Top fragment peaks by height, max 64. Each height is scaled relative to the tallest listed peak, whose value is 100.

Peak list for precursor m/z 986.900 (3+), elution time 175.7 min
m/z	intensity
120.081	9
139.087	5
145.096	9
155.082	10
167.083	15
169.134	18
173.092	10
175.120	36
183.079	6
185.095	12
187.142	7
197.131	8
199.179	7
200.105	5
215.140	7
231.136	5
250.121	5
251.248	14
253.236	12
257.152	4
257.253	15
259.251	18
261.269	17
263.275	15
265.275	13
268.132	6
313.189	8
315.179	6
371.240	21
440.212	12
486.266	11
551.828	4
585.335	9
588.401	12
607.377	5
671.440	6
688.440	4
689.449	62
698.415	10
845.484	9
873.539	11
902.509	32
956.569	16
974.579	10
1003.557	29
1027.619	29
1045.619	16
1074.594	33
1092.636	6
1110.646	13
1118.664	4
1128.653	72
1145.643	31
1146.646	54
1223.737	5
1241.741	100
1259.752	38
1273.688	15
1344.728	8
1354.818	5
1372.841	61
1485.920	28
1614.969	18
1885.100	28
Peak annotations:
m/z 175.120: y(1) +R
m/z 371.240: y(3) +PV
m/z 486.266: y(4) +D
m/z 585.335: y(5) +V
m/z 698.415: y(6) +L
m/z 845.484: y(7) +F
m/z 902.509: y(8) +G
m/z 1003.557: y(9) +T
m/z 1074.594: y(10) +A
m/z 1145.643: y(11) +A
m/z 1273.688: y(12) +Q
m/z 1344.728: y(13) +A
m/z 588.401: b(3) +(+304.21)-GLL
m/z 689.449: b(4) +T
m/z 873.539: b(6) +PS
m/z 974.579: b(7) +T
m/z 1045.619: b(8) +A
m/z 1259.752: b(10) +TL
m/z 1372.841: b(11) +L
m/z 1485.920: b(12) +L
m/z 1614.969: b(13) +E
m/z 1885.100: b(16) +AQA
m/z 671.440: b(4)-H2O
m/z 956.569: b(7)-H2O
m/z 1027.619: b(8)-H2O
m/z 1128.653: b(9)-H2O
m/z 1241.741: b(10)-H2O
m/z 1354.818: b(11)-H2O
m/z 145.096: TA-CO internal
m/z 155.082: TA-H2O internal
m/z 173.092: TA internal
m/z 187.142: LT-CO internal
m/z 200.105: AQ internal
m/z 215.140: LT internal
m/z 120.081: imm F
Best hit: (+304.21)-GLLTPSTATLLLEAQAATGFLVDPVR
How sure: 99%
Modified residues: a TMTpro tag on the N-terminus
Monoisotopic mass: 2957.6762 Da
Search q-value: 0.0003
Measured neutral mass: 2957.678 Da
Stretches of unproven order: G1-L3, P5-S6, T9-L10, P24-V25

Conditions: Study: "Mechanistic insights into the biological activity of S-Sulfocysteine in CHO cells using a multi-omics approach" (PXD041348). Source organism: Cricetulus griseus. Conditions of this sample: run type: fraction series; strain: CHO-K1 GS; material: cells; extract: tryptic peptides, high pH reversed-phase fraction; fraction: fraction 1. Cleavage enzyme: trypsin. Mass spectrometer: timsTOF Pro.